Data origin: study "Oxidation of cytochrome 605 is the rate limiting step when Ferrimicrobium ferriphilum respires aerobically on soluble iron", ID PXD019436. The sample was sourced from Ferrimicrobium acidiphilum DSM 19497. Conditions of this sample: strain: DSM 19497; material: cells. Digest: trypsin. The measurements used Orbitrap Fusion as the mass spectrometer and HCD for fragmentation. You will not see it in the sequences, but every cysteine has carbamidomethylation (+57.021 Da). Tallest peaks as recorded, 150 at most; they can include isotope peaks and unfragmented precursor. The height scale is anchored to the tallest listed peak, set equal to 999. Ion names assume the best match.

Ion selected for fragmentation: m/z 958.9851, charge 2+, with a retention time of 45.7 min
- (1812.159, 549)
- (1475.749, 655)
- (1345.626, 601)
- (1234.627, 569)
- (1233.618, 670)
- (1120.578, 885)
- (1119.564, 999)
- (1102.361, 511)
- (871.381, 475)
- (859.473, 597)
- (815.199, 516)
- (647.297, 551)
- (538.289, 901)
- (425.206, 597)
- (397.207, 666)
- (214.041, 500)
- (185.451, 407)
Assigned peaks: 1119.564 y9, 538.289 b5-NH3, 1120.578 y9 13C, 1233.618 y10, 1475.749 y12, 1345.626 y11-NH3, 859.473 y7, 425.206 b4-NH3, 1234.627 y10 13C, 647.297 y5
Proposed sequence: QEAILENPYIVYYSSK
P(correct): 90%
Not ruled out: none close
Theoretical neutral mass: 1915.9567 Da | Mass error: -0.6 ppm | Share of listed intensity explained: 66% | Bond coverage: 5 of 15 | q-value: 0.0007 | Protein: Chaperonin GroEL (groEL2, A0A0D8FX83) | Organism: Ferrimicrobium acidiphilum | Neutral mass: 1915.956 Da